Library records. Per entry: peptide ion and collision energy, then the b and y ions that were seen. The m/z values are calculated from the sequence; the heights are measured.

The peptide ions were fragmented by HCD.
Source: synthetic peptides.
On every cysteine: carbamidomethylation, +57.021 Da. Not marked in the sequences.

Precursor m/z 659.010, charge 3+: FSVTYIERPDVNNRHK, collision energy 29
  147.113;10 = y(1)
  235.108;18 = b(2)
  384.217;2 = y(6)^2+
  435.224;4 = b(4)
  568.308;7 = y(9)^2+
  632.829;10 = y(10)^2+
  689.371;26 = y(11)^2+
  767.427;6 = y(6)
  770.903;47 = y(12)^2+
  821.426;100 = y(13)^2+
  870.961;45 = y(14)^2+
  914.477;38 = y(15)^2+
  914.958;28 = b(15)^2+
  979.507;3 = y(8)
  1208.595;2 = b(10)

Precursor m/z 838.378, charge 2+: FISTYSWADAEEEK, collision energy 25
  147.113;9 = y(1)
  261.160;43 = b(2)
  276.155;6 = y(2)
  348.192;10 = b(3)
  605.278;11 = y(5)
  614.262;9 = y(10)^2+
  708.302;8 = y(12)^2+
  720.305;16 = y(6)
  791.342;28 = y(7)
  977.421;40 = y(8)
  1064.453;61 = y(9)
  1227.516;39 = y(10)
  1328.564;26 = y(11)
  1415.596;100 = y(12)

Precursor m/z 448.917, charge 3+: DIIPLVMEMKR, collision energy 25
  175.119;3 = y(1)
  217.631;1 = y(3)^2+
  229.118;25 = b(2)
  303.214;1 = y(2)
  342.202;3 = b(3)
  347.672;1 = y(5)^2+
  397.207;3 = y(6)^2+
  434.254;2 = y(3)
  453.749;5 = y(7)^2+
  502.275;100 = y(8)^2+
  552.339;1 = b(5)
  558.817;41 = y(9)^2+
  563.297;4 = y(4)
  615.359;1 = y(10)^2+
  694.337;12 = y(5)
  793.406;17 = y(6)
  906.490;7 = y(7)
  1003.543;2 = y(8)

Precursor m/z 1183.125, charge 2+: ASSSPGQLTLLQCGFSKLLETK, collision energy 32
  248.160;10 = y(2)
  490.287;11 = y(4)
  603.371;8 = y(5)
  731.466;9 = y(6)
  818.498;9 = y(7)
  1017.059;34 = y(18)^2+
  1022.588;12 = y(9)
  1182.619;24 = y(10)
  1183.632;100 = b(12)
  1310.677;19 = y(11)
  1423.761;23 = y(12)
  1536.845;17 = y(13)
  1637.893;19 = y(14)
  1750.977;13 = y(15)

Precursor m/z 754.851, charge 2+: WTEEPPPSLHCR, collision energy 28
  175.119;1 = y(1)
  288.134;14 = b(2)
  335.150;3 = y(2)
  385.192;5 = y(6)^2+
  417.177;9 = b(3)
  433.719;14 = y(7)^2+
  472.209;4 = y(3)
  482.245;77 = y(8)^2+
  546.219;19 = b(4)
  546.766;1 = y(9)^2+
  585.293;2 = y(4)
  611.288;3 = y(10)^2+
  643.272;2 = b(5)
  661.812;4 = y(11)^2+
  672.325;1 = y(5)
  740.325;1 = b(6)
  769.377;10 = y(6)
  866.430;26 = y(7)
  963.483;100 = y(8)
  1092.526;10 = y(9)
  1174.553;1 = b(10)
  1221.568;9 = y(10)
  1322.616;2 = y(11)

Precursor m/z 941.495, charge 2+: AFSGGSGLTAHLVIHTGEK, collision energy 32
  147.113;10 = y(1)
  219.113;25 = b(2)
  276.155;6 = y(2)
  333.177;33 = y(3)
  434.225;77 = y(4)
  507.220;7 = b(6)
  571.283;100 = y(5)
  659.878;5 = y(12)^2+
  677.325;7 = b(8)
  684.367;57 = y(6)
  688.388;18 = y(13)^2+
  724.886;10 = b(15)^2+
  731.904;19 = y(14)^2+
  778.373;10 = b(9)
  783.436;54 = y(7)
  788.926;39 = y(16)^2+
  803.920;6 = b(17)^2+
  832.442;92 = y(17)^2+
  868.442;27 = b(18)^2+
  896.520;46 = y(8)
  905.976;19 = y(18)^2+
  986.469;33 = b(11)
  1033.579;78 = y(9)
  1099.553;34 = b(12)
  1104.616;46 = y(10)
  1198.621;51 = b(13)
  1205.664;72 = y(11)
  1311.706;45 = b(14)
  1318.748;16 = y(12)
  1375.769;28 = y(13)
  1448.765;16 = b(15)
  1462.801;15 = y(14)
  1519.823;16 = y(15)
  1549.812;8 = b(16)
  1576.844;18 = y(16)
  1663.876;20 = y(17)

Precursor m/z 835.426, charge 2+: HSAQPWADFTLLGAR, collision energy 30
  175.119;6 = y(1)
  225.098;45 = b(2)
  246.156;1 = y(2)
  296.135;14 = b(3)
  303.178;6 = y(3)
  416.262;2 = y(4)
  424.194;59 = b(4)
  529.346;2 = y(5)
  623.833;9 = y(11)^2+
  630.393;1 = y(6)
  707.326;2 = b(6)
  777.462;16 = y(7)
  892.489;10 = y(8)
  893.390;5 = b(8)
  963.526;11 = y(9)
  1149.605;7 = y(10)
  1246.658;100 = y(11)
  1374.716;11 = y(12)
  1445.754;24 = y(13)
  1532.786;13 = y(14)

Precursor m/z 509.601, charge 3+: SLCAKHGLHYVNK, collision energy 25
  147.113;5 = y(1)
  201.123;15 = b(2)
  261.156;5 = y(2)
  330.677;7 = y(5)^2+
  349.176;1 = b(6)^2+
  360.224;2 = y(3)
  361.154;3 = b(3)
  377.687;1 = b(7)^2+
  387.219;1 = y(6)^2+
  415.730;6 = y(7)^2+
  432.191;1 = b(4)
  434.229;2 = b(8)^2+
  484.259;9 = y(8)^2+
  502.758;7 = b(9)^2+
  523.287;6 = y(4)
  548.307;5 = y(9)^2+
  560.286;1 = b(5)
  583.825;22 = y(10)^2+
  584.290;3 = b(10)^2+
  633.824;8 = b(11)^2+
  660.346;5 = y(5)
  663.840;100 = y(11)^2+
  690.846;13 = b(12)^2+
  697.345;1 = b(6)
  720.382;1 = y(12)^2+
  754.366;1 = b(7)
  773.430;1 = y(6)
  830.452;2 = y(7)
  867.451;3 = b(8)
  967.511;2 = y(8)

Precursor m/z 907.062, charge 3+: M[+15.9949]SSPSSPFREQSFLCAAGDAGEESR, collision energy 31
  175.119;17 = y(1)
  235.075;100 = b(2)
  262.151;17 = y(2)
  322.107;31 = b(3)
  391.194;11 = y(3)
  561.728;6 = y(11)^2+
  577.258;22 = y(5)
  625.777;7 = b(11)^2+
  648.295;76 = y(6)
  669.293;9 = b(12)^2+
  742.827;5 = b(13)^2+
  763.322;21 = y(7)
  799.369;8 = b(14)^2+
  820.343;99 = y(8)
  891.380;80 = y(9)
  914.903;4 = b(16)^2+
  962.417;62 = y(10)
  1063.982;26 = y(19)^2+
  1107.498;9 = y(20)^2+
  1122.448;73 = y(11)
  1151.014;12 = y(21)^2+
  1199.540;91 = y(22)^2+
  1235.532;19 = y(12)
  1243.056;20 = y(23)^2+
  1250.547;5 = b(11)
  1286.572;6 = y(24)^2+
  1337.579;4 = b(12)
  1469.633;6 = y(14)
  1484.647;5 = b(13)
  1597.691;6 = y(15)
  1597.732;6 = b(14)

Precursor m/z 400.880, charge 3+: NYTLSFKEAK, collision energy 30
  147.113;63 = y(1)
  218.150;46 = y(2)
  238.147;2 = y(4)^2+
  278.114;9 = b(2)
  311.682;10 = y(5)^2+
  347.193;22 = y(3)
  355.198;52 = y(6)^2+
  411.740;65 = y(7)^2+
  462.263;31 = y(8)^2+
  475.287;26 = y(4)
  492.245;16 = b(4)
  622.356;31 = y(5)
  709.388;100 = y(6)
  822.472;27 = y(7)
  923.520;3 = y(8)

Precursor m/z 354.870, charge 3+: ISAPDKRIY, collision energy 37
  182.081;6 = y(1)
  201.123;10 = b(2)
  290.184;1 = y(4)^2+
  295.165;2 = y(2)
  347.698;2 = y(5)^2+
  396.224;35 = y(6)^2+
  431.743;2 = y(7)^2+
  451.266;11 = y(3)
  579.361;100 = y(4)
  694.388;69 = y(5)
  791.441;27 = y(6)

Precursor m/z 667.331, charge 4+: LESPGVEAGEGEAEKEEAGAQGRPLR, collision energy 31
  175.119;17 = y(1)
  243.134;71 = b(2)
  330.166;23 = b(3)
  399.241;15 = y(7)^2+
  463.270;8 = y(9)^2+
  504.602;7 = y(14)^3+
  566.624;9 = y(16)^3+
  592.313;14 = y(11)^2+
  628.645;28 = y(18)^3+
  652.324;41 = y(19)^3+
  695.338;61 = y(20)^3+
  720.881;8 = y(13)^2+
  728.361;21 = y(21)^3+
  747.368;48 = y(22)^3+
  756.400;17 = y(14)^2+
  779.719;100 = y(23)^3+
  808.730;42 = y(24)^3+
  849.432;23 = y(16)^2+
  913.953;14 = y(17)^2+
  942.464;35 = y(18)^2+
  977.982;34 = y(19)^2+
  1042.504;31 = y(20)^2+